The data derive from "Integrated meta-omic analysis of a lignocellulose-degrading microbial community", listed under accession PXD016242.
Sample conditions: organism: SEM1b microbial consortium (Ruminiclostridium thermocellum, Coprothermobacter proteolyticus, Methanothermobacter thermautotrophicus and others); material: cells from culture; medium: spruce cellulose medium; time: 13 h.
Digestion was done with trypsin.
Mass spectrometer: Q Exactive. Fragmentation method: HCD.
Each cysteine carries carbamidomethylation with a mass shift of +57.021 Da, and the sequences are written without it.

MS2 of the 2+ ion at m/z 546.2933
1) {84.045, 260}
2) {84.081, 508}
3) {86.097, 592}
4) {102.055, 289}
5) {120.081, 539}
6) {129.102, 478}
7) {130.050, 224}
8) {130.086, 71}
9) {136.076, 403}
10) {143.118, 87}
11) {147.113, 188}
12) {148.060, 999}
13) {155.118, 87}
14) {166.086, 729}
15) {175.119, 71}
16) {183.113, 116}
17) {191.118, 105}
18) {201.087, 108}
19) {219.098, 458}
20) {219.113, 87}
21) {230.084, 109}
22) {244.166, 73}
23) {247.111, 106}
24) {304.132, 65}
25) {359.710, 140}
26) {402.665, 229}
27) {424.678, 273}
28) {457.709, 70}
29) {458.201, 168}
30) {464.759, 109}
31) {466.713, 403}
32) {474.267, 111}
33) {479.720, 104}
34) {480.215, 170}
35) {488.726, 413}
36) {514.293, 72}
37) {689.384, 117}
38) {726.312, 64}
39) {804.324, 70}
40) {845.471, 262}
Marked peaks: 147.113 y1+ +K, 689.384 y6+, 845.471 y8+ +GV, 247.111 b2+ +VM[Oxidation], 304.132 b3+ +G, 129.102 y1-H2O+, 130.086 y1-NH3+, 183.113 b2-CH4SO+, 219.113 a2+, 514.293 prec-CH4SO++, 84.081 imm. K-NH3, 86.097 imm. L/I
Top candidate: VM[Oxidation]GVDVNTLK
Chance of being right: 90%
Mods: oxidation on M2 | Chemical formula: C46H82N12O16S | Theoretical neutral mass: 1090.5692 Da | Mass error: +2.6 ppm | Intensity explained: 28% | Bonds covered: 4 of 9 | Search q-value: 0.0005 | Protein match: Conserved carboxylase region (Cthe_0701, A3DDA7) | Precursor neutral mass: 1090.572 Da | Residues the ladder does not order: V1-M2, D5-L9